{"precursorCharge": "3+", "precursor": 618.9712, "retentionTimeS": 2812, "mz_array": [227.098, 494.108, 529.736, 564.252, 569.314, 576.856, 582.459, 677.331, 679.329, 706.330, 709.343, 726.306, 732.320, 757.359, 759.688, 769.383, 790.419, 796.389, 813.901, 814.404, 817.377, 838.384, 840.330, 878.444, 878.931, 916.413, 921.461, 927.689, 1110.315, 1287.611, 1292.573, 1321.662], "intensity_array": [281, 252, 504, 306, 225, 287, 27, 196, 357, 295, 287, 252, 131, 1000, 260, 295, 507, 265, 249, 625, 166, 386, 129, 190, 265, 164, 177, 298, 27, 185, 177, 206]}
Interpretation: VELPETHQMLLQTC[+57.0215]R (confidence 0.99)
Modified residues: carbamidomethylation on C14
Calculated mass: 1853.9128 Da
Intensity explained: 29%
Bond coverage: 7 of 14
Precursor neutral mass: 1853.892 Da
Termini: one end was not made by the enzyme
Peak labels: y4 = 564.252 | y5 = 677.331 | y12(2+) = 757.359 | y6 = 790.419 | y13(2+) = 813.901 | y7 = 921.461 | y10 = 1287.611

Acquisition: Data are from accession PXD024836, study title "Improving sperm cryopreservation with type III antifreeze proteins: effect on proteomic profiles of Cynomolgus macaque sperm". The sample: organism: Macaca fascicularis; material: sperm. Digestion enzyme: trypsin. Analysis was carried out on timsTOF Pro.